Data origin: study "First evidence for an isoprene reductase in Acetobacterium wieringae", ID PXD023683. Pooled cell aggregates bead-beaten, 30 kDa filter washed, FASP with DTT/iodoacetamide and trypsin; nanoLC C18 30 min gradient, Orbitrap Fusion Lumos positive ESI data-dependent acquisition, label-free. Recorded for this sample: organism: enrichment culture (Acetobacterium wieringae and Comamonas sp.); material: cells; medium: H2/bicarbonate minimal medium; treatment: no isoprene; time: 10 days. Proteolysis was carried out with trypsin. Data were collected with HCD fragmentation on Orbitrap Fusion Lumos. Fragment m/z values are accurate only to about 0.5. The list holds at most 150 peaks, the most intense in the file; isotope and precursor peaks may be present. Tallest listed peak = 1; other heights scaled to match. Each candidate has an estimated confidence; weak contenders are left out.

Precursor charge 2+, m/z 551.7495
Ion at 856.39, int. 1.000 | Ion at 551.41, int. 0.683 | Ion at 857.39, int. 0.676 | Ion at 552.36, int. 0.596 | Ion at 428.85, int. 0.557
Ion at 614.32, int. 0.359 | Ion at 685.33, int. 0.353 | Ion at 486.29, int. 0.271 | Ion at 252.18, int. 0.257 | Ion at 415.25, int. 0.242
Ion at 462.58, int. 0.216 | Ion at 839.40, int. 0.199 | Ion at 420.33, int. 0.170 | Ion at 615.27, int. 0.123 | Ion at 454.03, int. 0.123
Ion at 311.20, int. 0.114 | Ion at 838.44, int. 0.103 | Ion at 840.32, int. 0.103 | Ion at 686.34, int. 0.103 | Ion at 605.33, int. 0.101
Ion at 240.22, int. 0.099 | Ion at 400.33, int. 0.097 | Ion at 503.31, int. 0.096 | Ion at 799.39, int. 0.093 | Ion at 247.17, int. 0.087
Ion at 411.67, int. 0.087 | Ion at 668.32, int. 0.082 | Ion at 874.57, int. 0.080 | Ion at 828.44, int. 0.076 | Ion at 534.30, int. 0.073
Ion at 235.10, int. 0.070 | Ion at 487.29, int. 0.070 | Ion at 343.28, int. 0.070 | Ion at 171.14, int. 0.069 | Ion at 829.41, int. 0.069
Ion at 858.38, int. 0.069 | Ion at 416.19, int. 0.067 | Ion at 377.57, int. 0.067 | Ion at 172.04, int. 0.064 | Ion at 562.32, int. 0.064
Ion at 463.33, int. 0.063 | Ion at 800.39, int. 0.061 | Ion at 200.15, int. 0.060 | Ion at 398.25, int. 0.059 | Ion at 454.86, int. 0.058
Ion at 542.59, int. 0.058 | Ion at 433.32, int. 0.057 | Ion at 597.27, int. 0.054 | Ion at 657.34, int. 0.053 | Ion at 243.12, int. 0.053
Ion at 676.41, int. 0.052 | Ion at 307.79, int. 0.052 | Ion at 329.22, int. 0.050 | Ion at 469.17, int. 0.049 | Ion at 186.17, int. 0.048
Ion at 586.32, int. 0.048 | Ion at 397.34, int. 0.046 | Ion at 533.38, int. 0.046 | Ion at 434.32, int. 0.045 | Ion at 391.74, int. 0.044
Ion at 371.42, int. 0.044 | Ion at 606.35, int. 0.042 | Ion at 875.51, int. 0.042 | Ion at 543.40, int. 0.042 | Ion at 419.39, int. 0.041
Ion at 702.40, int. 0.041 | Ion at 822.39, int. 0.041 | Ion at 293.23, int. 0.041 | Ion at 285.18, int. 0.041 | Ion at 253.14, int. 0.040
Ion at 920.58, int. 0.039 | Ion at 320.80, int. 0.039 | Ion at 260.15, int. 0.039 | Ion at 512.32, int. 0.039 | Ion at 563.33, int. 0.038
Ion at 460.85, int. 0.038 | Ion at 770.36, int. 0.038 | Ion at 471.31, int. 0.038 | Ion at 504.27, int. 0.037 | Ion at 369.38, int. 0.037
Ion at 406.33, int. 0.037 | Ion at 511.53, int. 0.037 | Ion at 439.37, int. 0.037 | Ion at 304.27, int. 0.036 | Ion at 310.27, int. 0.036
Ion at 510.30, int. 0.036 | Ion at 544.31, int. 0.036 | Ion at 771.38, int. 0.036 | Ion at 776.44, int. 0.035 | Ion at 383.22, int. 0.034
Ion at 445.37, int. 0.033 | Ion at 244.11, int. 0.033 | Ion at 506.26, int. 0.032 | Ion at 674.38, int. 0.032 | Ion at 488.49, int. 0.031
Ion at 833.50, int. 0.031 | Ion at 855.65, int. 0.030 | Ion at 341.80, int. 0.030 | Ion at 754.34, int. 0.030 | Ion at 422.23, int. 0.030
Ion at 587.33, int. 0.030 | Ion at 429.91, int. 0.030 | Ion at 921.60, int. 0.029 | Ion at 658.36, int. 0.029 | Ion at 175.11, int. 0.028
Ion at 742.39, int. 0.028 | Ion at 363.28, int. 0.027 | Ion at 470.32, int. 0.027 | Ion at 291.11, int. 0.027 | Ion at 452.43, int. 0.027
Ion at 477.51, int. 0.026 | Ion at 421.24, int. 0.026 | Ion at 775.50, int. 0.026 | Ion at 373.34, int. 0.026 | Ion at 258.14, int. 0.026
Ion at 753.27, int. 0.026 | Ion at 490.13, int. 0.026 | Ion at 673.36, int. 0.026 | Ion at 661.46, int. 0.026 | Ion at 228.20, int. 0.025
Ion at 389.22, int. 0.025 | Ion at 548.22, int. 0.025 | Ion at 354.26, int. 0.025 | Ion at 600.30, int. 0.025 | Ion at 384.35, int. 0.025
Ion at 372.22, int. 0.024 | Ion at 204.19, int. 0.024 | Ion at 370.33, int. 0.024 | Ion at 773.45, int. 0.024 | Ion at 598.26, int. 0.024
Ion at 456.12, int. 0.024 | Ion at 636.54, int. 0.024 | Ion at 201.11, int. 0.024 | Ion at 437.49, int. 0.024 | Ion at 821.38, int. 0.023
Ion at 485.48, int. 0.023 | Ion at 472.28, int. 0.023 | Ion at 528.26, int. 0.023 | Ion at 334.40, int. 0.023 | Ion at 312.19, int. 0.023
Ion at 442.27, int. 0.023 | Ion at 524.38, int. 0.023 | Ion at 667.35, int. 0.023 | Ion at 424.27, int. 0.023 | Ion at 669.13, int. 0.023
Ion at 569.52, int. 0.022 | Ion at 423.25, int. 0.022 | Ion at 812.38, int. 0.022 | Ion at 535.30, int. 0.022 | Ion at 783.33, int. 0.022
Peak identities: 247.17: y2 | 304.27: y3 | 252.18: b2 | 415.25: b3 | 486.29: b4 | 614.32: b5 | 685.33: b6 | 799.39: b7 | 856.39: b8 | 428.85: b8²⁺ | 471.31: y5-H2O | 235.10: b2-NH3 | 597.27: b5-NH3 | 667.35: b6-H2O | 668.32: b6-NH3 | 838.44: b8-H2O | 839.40: b8-NH3 | 400.33: b7²⁺ or y4-H2O | 416.19: b3 iso1 | 487.29: b4 iso1 | 598.26: b5-NH3 iso1 | 615.27: b5 iso1 | 669.13: b6-NH3 iso1 | 686.34: b6 iso1 | 800.39: b7 iso1 | 840.32: b8-NH3 iso1 | 857.39: b8 iso1
Rank 1: NHYAQANGID [0.99]
Modified residues: none
Theoretical neutral mass: 1101.4839 Da
Mass error: +0.5 ppm
Share of listed intensity explained: 44%
Precursor neutral mass: 1101.484 Da
Order not fixed by the main ion series: N1-H2, I9-D10